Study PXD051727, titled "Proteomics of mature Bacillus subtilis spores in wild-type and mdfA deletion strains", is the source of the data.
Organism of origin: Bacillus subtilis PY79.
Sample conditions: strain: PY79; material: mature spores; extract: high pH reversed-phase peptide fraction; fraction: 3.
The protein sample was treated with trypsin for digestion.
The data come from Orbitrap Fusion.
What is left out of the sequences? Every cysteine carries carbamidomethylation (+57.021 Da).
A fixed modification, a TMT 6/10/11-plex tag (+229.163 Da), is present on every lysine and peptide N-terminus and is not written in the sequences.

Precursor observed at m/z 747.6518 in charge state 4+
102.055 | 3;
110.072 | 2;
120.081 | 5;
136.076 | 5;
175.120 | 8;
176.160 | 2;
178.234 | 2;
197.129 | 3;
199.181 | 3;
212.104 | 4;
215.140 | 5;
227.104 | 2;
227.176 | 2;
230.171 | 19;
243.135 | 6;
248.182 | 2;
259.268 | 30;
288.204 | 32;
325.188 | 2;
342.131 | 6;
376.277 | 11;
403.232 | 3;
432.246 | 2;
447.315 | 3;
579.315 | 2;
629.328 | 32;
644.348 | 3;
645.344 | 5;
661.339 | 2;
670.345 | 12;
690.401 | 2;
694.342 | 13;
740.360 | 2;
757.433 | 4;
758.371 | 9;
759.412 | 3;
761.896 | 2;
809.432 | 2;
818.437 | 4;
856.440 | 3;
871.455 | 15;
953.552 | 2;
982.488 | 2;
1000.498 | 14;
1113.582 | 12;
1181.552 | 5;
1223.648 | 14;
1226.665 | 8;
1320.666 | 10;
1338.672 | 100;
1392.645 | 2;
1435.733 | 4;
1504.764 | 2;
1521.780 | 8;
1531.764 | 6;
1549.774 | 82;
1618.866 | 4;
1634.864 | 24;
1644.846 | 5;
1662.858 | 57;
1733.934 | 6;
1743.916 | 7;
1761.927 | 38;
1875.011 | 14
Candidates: {"W(ox)FDGKDDPNLVILEIEPEDIR": "high, 90%"}
Modifications: oxidation on W1; Calculated mass: 2986.5693 Da; Error: +2.9 ppm; Matched intensity: 84%; Protein's organism: Bacillus subtilis; Residues whose order the peaks leave open: G4-D6, P17-E18
Fragment annotation:
175.120,y1
288.204,y2
403.232,y3
629.328,y5
758.371,y6
871.455,y7
1000.498,y8
1113.582,y9
1226.665,y10
432.246,b1
579.315,b2
694.342,b3
1223.648,b6
1338.672,b7
1435.733,b8
1549.774,b9
1662.858,b10
1761.927,b11
1875.011,b12
740.360,y6-H2O
982.488,y8-H2O
1320.666,b7-H2O
1531.764,b9-H2O
1644.846,b10-H2O
1743.916,b11-H2O
1521.780,a9
1634.864,a10
1733.934,a11
199.181,int. IL-CO
212.104,int. PN
215.140,int. LE-CO
227.104,int. EP
227.176,int. IL
243.135,int. LE
325.188,int. PNL
342.131,int. PED
645.344,int. DGKD
102.055,immonium E
120.081,immonium F
230.171,tag ion